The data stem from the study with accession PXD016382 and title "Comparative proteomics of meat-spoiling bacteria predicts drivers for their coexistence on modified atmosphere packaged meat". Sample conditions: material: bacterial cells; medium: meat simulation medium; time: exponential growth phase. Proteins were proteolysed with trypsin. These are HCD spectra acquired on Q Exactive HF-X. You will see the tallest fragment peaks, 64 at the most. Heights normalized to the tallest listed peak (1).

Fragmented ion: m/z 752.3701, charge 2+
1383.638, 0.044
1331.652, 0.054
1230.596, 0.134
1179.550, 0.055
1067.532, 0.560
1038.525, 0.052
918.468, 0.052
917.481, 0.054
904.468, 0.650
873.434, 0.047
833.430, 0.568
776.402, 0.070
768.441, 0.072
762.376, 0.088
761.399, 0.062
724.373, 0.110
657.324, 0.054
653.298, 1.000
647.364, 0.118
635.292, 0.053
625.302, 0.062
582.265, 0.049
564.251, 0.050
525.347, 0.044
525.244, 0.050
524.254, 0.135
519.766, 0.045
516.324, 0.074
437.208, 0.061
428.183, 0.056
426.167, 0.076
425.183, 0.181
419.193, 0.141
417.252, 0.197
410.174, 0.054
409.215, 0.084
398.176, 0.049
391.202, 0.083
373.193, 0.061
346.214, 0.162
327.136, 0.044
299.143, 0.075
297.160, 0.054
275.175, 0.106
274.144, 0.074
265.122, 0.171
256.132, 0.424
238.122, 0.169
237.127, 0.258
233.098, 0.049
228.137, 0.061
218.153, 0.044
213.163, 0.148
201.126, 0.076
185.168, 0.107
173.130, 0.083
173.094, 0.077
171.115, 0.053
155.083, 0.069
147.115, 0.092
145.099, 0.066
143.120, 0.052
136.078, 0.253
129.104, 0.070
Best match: ATTYYAGEMVAAGAK
Posterior probability: 99%
Lower-ranked matches: none in contention
Modified residues: none
Theoretical neutral mass: 1502.7075 Da
Share of listed intensity explained: 72%
Bonds covered: 13 of 14
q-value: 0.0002
Protein: Cardiolipin synthase (cls, A0AAW9KB43)
Peak labels: y1-H2O = 129.10, Imm-Y = 136.08, int(VA-CO) = 143.12, a2 = 145.10, y1 = 147.12, b2-H2O = 155.08, int(VA) = 171.12, b2 = 173.09, y2-NH3 = 201.13, y2 = 218.15, int(TY-CO) = 237.13, b3-H2O = 256.13, int(TY) = 265.12, b3 = 274.14, y3 = 275.18, int(YY-CO) = 299.14, int(YY) = 327.14, y4 = 346.21, int(MVAA) = 373.19, int(YYA) = 398.18, a4 = 409.22, y5 = 417.25, b4 = 437.21, y6 = 516.32, b5-H2O = 582.27, y7 = 647.36, b6-H2O = 653.30, y13-H2O++ = 657.32, y8 = 776.40, y9 = 833.43, y10 = 904.47, y11 = 1067.53, y12 = 1230.60, y13 = 1331.65